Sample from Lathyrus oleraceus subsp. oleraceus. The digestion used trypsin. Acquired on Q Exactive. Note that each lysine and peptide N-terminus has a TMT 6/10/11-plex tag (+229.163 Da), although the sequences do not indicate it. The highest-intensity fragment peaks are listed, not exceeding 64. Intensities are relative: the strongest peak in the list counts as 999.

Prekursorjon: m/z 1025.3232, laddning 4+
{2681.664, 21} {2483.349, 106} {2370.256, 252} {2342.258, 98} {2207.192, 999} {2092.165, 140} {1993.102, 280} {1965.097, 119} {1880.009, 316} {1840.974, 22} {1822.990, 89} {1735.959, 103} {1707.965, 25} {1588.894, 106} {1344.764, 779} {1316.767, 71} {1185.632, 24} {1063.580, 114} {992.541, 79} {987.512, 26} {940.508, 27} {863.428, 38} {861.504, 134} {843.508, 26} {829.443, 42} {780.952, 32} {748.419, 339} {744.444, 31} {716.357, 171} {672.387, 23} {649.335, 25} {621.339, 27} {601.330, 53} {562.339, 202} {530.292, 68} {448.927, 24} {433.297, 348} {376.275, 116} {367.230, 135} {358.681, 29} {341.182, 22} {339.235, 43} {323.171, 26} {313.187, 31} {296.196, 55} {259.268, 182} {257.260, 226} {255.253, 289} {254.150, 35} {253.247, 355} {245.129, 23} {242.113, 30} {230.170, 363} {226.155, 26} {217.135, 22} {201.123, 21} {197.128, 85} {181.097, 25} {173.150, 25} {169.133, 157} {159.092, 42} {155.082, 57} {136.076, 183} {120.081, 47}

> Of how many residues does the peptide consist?
Number of residues: 31.

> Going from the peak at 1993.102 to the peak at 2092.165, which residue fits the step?
Difference 99.063, in line with valine (V) (residue mass 99.068).

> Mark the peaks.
[(376.275, "y1 +K"), (433.297, "y2 +G"), (562.339, "y3 +E"), (748.419, "y4 +W"), (861.504, "y5 +I"), (992.541, "y6 +M"), (1063.580, "y7 +A"), (367.230, "b1 +H"), (530.292, "b2 +Y"), (601.330, "b3 +A"), (716.357, "b4 +D"), (358.681, "b4++"), (829.443, "b5 +L"), (987.512, "b7 +SA"), (1344.764, "b8 +K"), (448.927, "b8+++"), (1588.894, "b10 +PF"), (1735.959, "b11 +F"), (1822.990, "b12 +S"), (1880.009, "b13 +G"), (940.508, "b13++"), (1993.102, "b14 +L"), (2092.165, "b15 +V"), (2207.192, "b16 +D"), (2370.256, "b17 +Y"), (1185.632, "b17++"), (2483.349, "b18 +I"), (339.235, "a1"), (1316.767, "a8"), (1707.965, "a11"), (1965.097, "a14"), (2342.258, "a17"), (155.082, "internal GP"), (169.133, "internal PV-CO"), (197.128, "internal PV"), (201.123, "internal LS"), (217.135, "internal PF-CO"), (242.113, "internal SGP"), (245.129, "internal PF"), (254.150, "internal GPV"), (296.196, "internal PVV"), (341.182, "internal SGPV"), (649.335, "internal PFFSGL"), (120.081, "F immonium"), (136.076, "Y immonium"), (159.092, "W immonium"), (230.170, "tag ion")]

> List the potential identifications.
1) HYADLSAKPFFSGLVDYIISGPVVAMIWEGK 90%

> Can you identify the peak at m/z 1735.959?
m/z 1735.959: b11, the first 11 residues (HYADLSAKPFF), charge 1+.

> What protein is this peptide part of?
Nucleoside diphosphate kinase 1 (NDPK1, P47922, Pisum sativum), residues 49 to 79; number of other genes with the same peptide: 1.